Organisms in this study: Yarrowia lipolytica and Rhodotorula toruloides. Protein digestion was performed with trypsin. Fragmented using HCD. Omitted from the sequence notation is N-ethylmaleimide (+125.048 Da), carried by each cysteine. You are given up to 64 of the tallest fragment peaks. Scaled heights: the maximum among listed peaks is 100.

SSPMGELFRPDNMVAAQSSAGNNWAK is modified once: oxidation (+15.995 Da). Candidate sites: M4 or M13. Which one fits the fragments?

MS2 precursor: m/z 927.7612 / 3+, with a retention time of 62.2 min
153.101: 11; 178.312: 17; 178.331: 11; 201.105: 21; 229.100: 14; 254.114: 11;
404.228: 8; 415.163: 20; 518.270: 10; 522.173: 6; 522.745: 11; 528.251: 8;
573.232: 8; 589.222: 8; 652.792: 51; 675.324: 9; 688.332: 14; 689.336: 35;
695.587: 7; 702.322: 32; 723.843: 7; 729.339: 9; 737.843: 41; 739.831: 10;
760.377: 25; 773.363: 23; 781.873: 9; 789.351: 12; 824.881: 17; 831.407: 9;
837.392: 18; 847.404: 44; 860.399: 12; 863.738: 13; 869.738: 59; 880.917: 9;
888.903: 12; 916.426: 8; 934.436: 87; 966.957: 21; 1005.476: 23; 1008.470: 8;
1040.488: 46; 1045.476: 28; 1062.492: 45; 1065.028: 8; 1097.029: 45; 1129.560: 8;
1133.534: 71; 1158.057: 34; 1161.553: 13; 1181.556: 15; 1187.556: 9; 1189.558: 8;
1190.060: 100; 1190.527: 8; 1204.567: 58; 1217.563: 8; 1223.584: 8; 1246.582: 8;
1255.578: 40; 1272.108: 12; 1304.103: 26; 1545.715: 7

ion(s): y19++ at 1040.488, y20++ at 1097.029 and y22++ at 1190.060 | fits: M13 | does not fit: M4. The modification is assigned to M13: SSPMGELFRPDNM(ox)VAAQSSAGNNWAK.

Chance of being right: 99%
Fragment assignments:
| m/z | ion |
|---|---|
| 201.105 | int PM-CO |
| 229.100 | int PM |
| 254.114 | b3-H2O |
| 404.228 | y3 |
| 415.163 | int PMGE |
| 518.270 | y4 |
| 522.745 | y10-H2O++ |
| 528.251 | int PMGEL |
| 573.232 | int PDNM(ox)V |
| 589.222 | b6 |
| 689.336 | y6 |
| 702.322 | b7 |
| 739.831 | b13++ |
| 760.377 | y7 |
| 789.351 | b14++ |
| 824.881 | b15++ |
| 837.392 | y23+++ |
| 847.404 | y8 |
| 860.399 | b16++ |
| 869.738 | y24+++ |
| 888.903 | y17++ |
| 916.426 | y9-H2O |
| 934.436 | y9 |
| 966.957 | y18++ |
| 1005.476 | b9 |
| 1040.488 | y19++ |
| 1045.476 | y10-NH3 |
| 1062.492 | y10 |
| 1065.028 | y20-CH4SO++ |
| 1097.029 | y20++ |
| 1133.534 | y11 |
| 1158.057 | y22-CH4SO++ |
| 1161.553 | y21++ |
| 1181.556 | y22-NH3++ |
| 1187.556 | y12-NH3 |
| 1189.558 | a11 |
| 1190.060 | y22++ |
| 1204.567 | y12 |
| 1217.563 | b11 |
| 1223.584 | y23-CH4SO++ |
| 1246.582 | y23-H2O++ |
| 1255.578 | y23++ |
| 1272.108 | y24-CH4SO++ |
| 1304.103 | y24++ |